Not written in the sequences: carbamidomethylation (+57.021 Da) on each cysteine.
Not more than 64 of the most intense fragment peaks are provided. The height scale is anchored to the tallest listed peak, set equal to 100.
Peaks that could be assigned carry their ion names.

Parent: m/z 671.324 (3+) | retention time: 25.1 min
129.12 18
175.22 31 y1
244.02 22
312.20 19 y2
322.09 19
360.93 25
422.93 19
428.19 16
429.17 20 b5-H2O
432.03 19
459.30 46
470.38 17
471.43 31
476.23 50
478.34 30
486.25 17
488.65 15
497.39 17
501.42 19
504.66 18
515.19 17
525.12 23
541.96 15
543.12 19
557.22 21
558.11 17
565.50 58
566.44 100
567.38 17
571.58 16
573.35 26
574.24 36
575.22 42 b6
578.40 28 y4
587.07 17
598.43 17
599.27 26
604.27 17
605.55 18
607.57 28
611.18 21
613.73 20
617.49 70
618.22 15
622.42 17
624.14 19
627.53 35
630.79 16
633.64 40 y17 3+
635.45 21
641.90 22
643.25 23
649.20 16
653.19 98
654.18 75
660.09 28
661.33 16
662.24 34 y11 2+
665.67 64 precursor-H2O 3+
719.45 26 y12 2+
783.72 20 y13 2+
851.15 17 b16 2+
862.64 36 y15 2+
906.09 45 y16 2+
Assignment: NSSSAKDNSINTSKHEHR [near certain]
Modified residues: none; Elemental formula: C79H130N30O32; Explained intensity: 23%; Backbone bonds with an ion: 9 of 17; Order not shown by the fragments: S4-A5, N8-K14, H15-E16

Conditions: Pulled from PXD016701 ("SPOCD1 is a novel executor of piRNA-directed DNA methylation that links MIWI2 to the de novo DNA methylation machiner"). The biological source of the sample is Mus musculus. The sample: material: foetal testis; time: embryonic day 16.5; genotype: wild type; treatment: benzonase; extract: anti-HA immunoprecipitation. Digestion was done with trypsin. The fragmentation method was HCD, and the measurements were made on Orbitrap Fusion Lumos. Fragments were measured at unit resolution, so match them within 0.5 m/z.